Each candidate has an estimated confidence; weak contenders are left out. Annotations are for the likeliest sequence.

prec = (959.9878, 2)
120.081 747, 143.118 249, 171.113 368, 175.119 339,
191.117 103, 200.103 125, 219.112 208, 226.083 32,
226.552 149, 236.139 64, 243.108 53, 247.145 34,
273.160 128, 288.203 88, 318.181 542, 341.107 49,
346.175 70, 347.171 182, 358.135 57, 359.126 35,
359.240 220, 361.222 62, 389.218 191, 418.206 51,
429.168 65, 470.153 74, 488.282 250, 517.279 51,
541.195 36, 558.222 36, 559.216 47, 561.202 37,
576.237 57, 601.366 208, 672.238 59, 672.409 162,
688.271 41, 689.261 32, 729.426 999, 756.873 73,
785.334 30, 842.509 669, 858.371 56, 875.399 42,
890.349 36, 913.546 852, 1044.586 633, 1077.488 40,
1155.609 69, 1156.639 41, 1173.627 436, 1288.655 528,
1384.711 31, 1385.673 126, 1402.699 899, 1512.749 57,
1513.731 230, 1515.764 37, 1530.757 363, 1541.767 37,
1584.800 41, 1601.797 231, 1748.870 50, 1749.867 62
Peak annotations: y1 (175.119), y2 (288.203), y3 (359.240), y4 (488.282), y5 (601.366), y6 (672.409), y7 (729.426), y8 (842.509), y9 (913.546), y10 (1044.586), y11 (1173.627), y12 (1288.655), y13 (1402.699), y14 (1530.757), y15 (1601.797), y16 (1748.870), b2 (171.113), b3 (318.181), b4 (389.218), b5 (517.279), y11-H2O (1155.609), y13-NH3 (1385.673), y14-H2O (1512.749), y14-NH3 (1513.731), y14-H2O(2+) (756.873), a2 (143.118), a4 (361.222), int FA-CO (191.117), int AQ (200.103), int FA (219.112), int QN (243.108), int VF (247.145), int FAQ (347.171), int QND (358.135), Imm-F (120.081), y16 M+1 (1749.867)
Match: AVFAQNDEMALGAIEAIR
P(correct): 0.99
Close rivals: none
Modified residues: none | Molecular formula: C83H135N23O27S | Monoisotopic mass: 1917.9618 Da | Mass error: -0.4 ppm | Explained intensity: 88% | Bond coverage: 16 of 17 | Organism: Fervidobacterium pennivorans | Observed mass: 1917.961 Da | Peptide ends: one end was not made by the enzyme

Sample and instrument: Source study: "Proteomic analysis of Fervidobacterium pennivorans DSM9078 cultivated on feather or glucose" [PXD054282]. The sample material stems from Fervidobacterium pennivorans DSM 9078. Recorded for this sample: strain: DSM 9078; genome: CP003260. The proteins had been digested by trypsin. MS/MS acquired on Orbitrap Exploris 480.